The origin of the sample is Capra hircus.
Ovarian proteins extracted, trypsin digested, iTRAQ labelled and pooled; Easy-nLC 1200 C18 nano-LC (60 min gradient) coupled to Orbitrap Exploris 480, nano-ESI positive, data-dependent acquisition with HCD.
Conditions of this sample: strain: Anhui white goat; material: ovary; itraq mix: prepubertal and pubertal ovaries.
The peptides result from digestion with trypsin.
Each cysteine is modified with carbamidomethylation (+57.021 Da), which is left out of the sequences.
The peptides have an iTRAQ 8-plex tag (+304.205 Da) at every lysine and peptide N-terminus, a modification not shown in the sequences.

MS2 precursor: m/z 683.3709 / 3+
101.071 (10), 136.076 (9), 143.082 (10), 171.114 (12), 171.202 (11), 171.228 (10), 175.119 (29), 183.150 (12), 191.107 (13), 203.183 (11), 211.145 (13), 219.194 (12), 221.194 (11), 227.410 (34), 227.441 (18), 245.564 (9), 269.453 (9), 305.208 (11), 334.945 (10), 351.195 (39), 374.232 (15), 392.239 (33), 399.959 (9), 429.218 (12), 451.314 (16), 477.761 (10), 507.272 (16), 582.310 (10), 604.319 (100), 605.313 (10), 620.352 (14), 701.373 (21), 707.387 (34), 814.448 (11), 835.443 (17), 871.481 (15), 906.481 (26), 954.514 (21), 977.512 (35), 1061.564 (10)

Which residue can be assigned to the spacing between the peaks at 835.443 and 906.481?
The residue mass of alanine (A) is 71.037, which matches the gap of 71.038.

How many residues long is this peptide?
A total of 17 residues.

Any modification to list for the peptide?
No modification to report.

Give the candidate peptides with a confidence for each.
SPDPLGTVAAQSLNFAR - 99%

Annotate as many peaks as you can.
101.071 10 imm Q
136.076 9 n/a
143.082 10 internal-AA
171.114 12 internal-LG
171.202 11 n/a
171.228 10 n/a
175.119 29 y1
183.150 12 internal-PL-CO
191.107 13 n/a
203.183 11 n/a
211.145 13 internal-PL
219.194 12 n/a
221.194 11 n/a
227.410 34 n/a
227.441 18 n/a
245.564 9 n/a
269.453 9 n/a
305.208 11 n/a
334.945 10 n/a
351.195 39 n/a
374.232 15 n/a
392.239 33 b1
399.959 9 n/a
429.218 12 n/a
451.314 16 n/a
477.761 10 n/a
507.272 16 y4
582.310 10 n/a
604.319 100 b3
605.313 10 n/a
620.352 14 y5
701.373 21 b4
707.387 34 y6
814.448 11 b5
835.443 17 y7
871.481 15 b6
906.481 26 y8
954.514 21 b7-H2O
977.512 35 y9
1061.564 10 n/a

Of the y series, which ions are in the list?
y1, y4, y5, y6, y7, y8 and y9.